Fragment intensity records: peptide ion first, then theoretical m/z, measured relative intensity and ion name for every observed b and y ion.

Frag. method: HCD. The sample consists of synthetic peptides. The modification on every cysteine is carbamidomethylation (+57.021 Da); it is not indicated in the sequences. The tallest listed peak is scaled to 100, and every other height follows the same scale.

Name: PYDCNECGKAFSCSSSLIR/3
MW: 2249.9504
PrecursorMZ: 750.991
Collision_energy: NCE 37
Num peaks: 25
175.12 49 y1
261.12 25 b2
288.20 5 y2
376.15 37 b3
401.29 9 y3
488.32 12 y4
536.18 6 b4
575.35 17 y5
598.23 9 b10 2+
628.33 6 y11 2+
650.22 7 b5
662.38 41 y6
736.85 10 y13 2+
779.27 10 b6
801.37 7 y14 2+
822.41 47 y7
909.45 100 y8
938.41 12 y16 2+
995.92 13 y17 2+
1056.51 83 y9
1077.46 12 y18 2+
1127.55 100 y10
1255.65 12 y11
1312.67 22 y12
1472.70 16 y13

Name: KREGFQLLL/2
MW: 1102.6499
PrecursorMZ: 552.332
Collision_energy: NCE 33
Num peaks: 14
132.10 9 y1
245.19 28 y2
285.20 5 b2
309.67 2 b5 2+
373.70 27 b6 2+
414.25 2 b3
430.24 100 b7 2+
471.27 2 b4
486.78 25 b8 2+
618.34 7 b5
746.39 45 b6
859.48 86 b7
972.56 10 b8
975.56 2 y8

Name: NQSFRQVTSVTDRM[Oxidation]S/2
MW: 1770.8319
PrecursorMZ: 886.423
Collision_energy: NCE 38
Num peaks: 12
243.11 90 b2
330.14 29 b3
409.19 24 y3
481.25 12 b8 2+
633.31 39 b5
760.38 89 b13 2+
761.37 21 b6
860.44 30 b7
961.48 21 b8
1048.52 36 b9
1147.59 33 b10
1363.66 100 b12

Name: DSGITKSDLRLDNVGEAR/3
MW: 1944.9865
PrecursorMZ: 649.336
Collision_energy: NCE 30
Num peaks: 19
175.12 4 y1
203.07 2 b2
246.16 18 y2
260.09 10 b3
345.18 11 b7 2+
373.17 5 b4
432.22 4 y4
474.22 5 b5
571.82 100 y10 2+
629.33 5 y11 2+
645.33 7 y6
651.34 2 b12 2+
672.85 24 y12 2+
708.36 2 b13 2+
736.89 24 y13 2+
787.42 68 y14 2+
804.37 28 b8
843.96 6 y15 2+
850.93 8 b16 2+

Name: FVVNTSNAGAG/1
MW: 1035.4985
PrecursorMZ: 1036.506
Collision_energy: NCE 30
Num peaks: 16
204.10 2 y3
247.14 100 b2
275.14 12 y4
346.21 36 b3
389.18 14 y5
460.26 28 b4
476.21 9 y6
561.30 36 b5
577.26 10 y7
648.34 11 b6
691.30 7 y8
762.38 9 b7
790.37 4 y9
833.42 46 b8
890.44 6 b9
961.47 6 b10